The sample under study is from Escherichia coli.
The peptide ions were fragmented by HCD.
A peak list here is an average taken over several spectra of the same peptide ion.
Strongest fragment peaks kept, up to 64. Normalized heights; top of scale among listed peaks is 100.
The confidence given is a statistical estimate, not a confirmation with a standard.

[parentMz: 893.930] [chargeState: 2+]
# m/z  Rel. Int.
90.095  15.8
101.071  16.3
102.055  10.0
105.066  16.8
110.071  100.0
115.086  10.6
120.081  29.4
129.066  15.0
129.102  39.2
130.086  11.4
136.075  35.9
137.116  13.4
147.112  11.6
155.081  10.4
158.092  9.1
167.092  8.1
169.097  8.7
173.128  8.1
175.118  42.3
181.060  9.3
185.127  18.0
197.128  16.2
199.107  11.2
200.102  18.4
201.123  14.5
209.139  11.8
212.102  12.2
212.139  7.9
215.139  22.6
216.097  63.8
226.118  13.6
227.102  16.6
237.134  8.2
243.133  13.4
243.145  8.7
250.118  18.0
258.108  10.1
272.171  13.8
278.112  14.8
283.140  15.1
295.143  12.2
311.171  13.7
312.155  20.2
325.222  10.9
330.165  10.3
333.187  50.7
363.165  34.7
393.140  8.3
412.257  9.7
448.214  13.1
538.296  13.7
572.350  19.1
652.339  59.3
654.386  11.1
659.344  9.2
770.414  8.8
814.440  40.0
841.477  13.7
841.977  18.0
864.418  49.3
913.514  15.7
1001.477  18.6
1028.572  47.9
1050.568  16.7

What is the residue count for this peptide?
Length: 14 residues.

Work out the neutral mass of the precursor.
1785.845 Da, from (m/z − 1.00728) × 2.

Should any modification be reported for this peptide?
Yes. Modification(s): a heavy SILAC label on R14.

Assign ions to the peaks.
185.127 (y1), 538.296 (y4), 652.339 (y5), 864.418 (y7), 1001.477 (y8), 216.097 (b2), 363.165 (b3), 101.071 (imm. Q), 110.071 (imm. H), 120.081 (imm. F), 136.075 (imm. Y)

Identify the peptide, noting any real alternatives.
1. SQFFYIHPDNPQQR(+10) [99%]